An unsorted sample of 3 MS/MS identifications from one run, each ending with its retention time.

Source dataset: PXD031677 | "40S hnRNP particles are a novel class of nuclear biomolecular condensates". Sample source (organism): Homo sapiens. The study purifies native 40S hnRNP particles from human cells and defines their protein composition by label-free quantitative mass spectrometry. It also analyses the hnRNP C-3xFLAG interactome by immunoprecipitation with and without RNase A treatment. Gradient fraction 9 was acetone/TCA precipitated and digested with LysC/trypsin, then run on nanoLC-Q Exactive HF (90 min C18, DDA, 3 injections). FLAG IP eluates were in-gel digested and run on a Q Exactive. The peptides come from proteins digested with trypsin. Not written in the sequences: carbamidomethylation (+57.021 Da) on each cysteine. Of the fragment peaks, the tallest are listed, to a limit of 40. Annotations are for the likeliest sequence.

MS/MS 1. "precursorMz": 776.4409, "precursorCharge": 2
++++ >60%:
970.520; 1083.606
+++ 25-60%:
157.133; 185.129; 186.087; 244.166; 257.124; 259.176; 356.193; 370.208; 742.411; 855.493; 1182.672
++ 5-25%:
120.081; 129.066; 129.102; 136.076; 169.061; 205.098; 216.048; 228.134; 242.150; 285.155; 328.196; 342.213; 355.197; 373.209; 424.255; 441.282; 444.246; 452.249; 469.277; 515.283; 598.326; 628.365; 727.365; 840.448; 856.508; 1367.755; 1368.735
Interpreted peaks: {"244.166": "y2 +PK", "373.209": "y3 +E", "444.246": "y4 +A", "515.283": "y5 +A", "628.365": "y6 +L", "742.411": "y7 +N", "855.493": "y8 +I", "970.520": "y9 +D", "1083.606": "y10 +L", "1182.672": "y11 +V", "1367.755": "y13 +GQ", "185.129": "b2 +IA", "242.150": "b3 +G", "370.208": "b4 +Q", "469.277": "b5 +V", "129.102": "y1-H2O", "355.197": "y3-H2O", "452.249": "b5-NH3", "157.133": "a2", "342.213": "a4", "441.282": "a5", "129.066": "int. AG", "186.087": "int. GQ", "228.134": "int. QV", "257.124": "int. AGQ", "285.155": "int. GQV", "356.193": "int. AGQV"}
Putative peptide: IAGQVLDINLAAEPK
Posterior probability: 0.99
Recorded at 41.4 min

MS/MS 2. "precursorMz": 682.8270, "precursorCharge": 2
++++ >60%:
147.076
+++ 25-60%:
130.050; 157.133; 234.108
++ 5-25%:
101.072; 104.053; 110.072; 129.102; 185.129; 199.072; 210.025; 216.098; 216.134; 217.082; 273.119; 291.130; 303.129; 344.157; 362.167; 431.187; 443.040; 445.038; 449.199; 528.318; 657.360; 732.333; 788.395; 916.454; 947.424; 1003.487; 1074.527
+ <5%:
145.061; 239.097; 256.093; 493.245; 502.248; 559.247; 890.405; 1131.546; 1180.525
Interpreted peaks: {"147.076": "y1 +Q", "234.108": "y2 +S", "291.130": "y3 +G", "362.167": "y4 +A", "449.199": "y5 +S", "1180.525": "y11", "185.129": "b2 +AL", "528.318": "b5 +SKQ", "657.360": "b6 +E", "788.395": "b7 +M", "916.454": "b8 +Q", "1003.487": "b9 +S", "502.248": "b9^2", "1074.527": "b10 +A", "1131.546": "b11 +G", "130.050": "y1-NH3", "216.098": "y2-H2O", "217.082": "y2-NH3", "273.119": "y3-H2O", "344.157": "y4-H2O", "431.187": "y5-H2O", "559.247": "y6-H2O", "493.245": "b9-H2O^2", "157.133": "a2", "145.061": "int. GS", "216.134": "int. SK", "303.129": "int. SAGS", "101.072": "immonium Q", "104.053": "immonium M"}
Putative peptide: ALSKQEMQSAGSQ
Posterior probability: 0.99
Recorded at 14.6 min

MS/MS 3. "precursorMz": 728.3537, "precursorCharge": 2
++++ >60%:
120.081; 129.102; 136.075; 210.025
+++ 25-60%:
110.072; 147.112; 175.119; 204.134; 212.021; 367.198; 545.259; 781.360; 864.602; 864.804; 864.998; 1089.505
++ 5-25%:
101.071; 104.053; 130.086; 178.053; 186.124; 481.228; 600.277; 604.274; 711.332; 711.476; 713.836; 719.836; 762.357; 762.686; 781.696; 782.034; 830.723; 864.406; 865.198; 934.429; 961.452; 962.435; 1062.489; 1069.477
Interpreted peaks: {"147.112": "y1 +K", "204.134": "y2 +G", "367.198": "y3 +Y", "934.429": "y7", "961.452": "b7", "481.228": "b7^2", "1089.505": "b8 +Q", "545.259": "b8^2", "129.102": "y1-H2O", "130.086": "y1-NH3", "186.124": "y2-H2O", "719.836": "precursor-NH3^2", "101.071": "immonium Q", "110.072": "immonium H", "120.081": "immonium F", "136.075": "immonium Y"}
Putative peptide: HLRDYFEQYGK
Posterior probability: 0.99
Recorded at 28.5 min